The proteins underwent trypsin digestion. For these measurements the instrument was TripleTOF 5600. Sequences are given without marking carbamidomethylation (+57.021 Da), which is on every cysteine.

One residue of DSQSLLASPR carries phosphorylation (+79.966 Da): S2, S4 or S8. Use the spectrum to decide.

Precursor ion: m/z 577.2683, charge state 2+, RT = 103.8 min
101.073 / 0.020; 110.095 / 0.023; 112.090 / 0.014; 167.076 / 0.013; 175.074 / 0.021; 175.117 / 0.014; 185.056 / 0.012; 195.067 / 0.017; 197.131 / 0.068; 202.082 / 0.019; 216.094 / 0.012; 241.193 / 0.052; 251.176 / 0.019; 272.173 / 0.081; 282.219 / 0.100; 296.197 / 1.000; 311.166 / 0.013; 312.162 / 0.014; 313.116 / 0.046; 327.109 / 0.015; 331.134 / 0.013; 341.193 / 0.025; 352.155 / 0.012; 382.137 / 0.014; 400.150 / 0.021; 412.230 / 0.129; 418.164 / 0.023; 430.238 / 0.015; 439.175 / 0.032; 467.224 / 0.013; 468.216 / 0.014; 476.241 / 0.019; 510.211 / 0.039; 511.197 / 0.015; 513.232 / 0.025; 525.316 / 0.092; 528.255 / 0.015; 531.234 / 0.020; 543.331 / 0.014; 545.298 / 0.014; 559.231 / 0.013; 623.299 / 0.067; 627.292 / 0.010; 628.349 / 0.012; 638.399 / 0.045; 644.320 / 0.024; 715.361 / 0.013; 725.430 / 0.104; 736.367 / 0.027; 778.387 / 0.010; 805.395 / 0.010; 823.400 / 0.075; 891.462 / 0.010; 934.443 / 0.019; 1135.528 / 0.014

ion(s): y3 at 439.175, y4 at 510.211 and y5 at 623.299 | fits: S8 | does not fit: S4. Supporting ion data: y4 at 510.211, y5 at 623.299 and y7 at 823.400. Fit: S8, not S2. S8 is the site: DSQSLLAS[Phospho]PR.

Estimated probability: 0.99
Fragment matches: {"y1": 175.12, "y2": 272.17, "y3": 439.18, "y4": 510.21, "y5": 623.30, "y6": 736.37, "y7": 823.40, "y8 2+": 476.24, "b4": 418.16, "b5": 531.23, "b6": 644.32, "b7": 715.36, "y3-H3PO4": 341.19, "y4-H3PO4": 412.23, "y5-H3PO4": 525.32, "y6-H3PO4": 638.40, "y7-H3PO4": 725.43, "y7-H2O": 805.40, "y8-NH3": 934.44, "y8-H2O 2+": 467.22, "b2-H2O": 185.06, "b3-H2O": 313.12, "b4-H2O": 400.15, "b5-H2O": 513.23, "b6-NH3": 627.29, "a2": 175.07, "immonium Q": 101.07}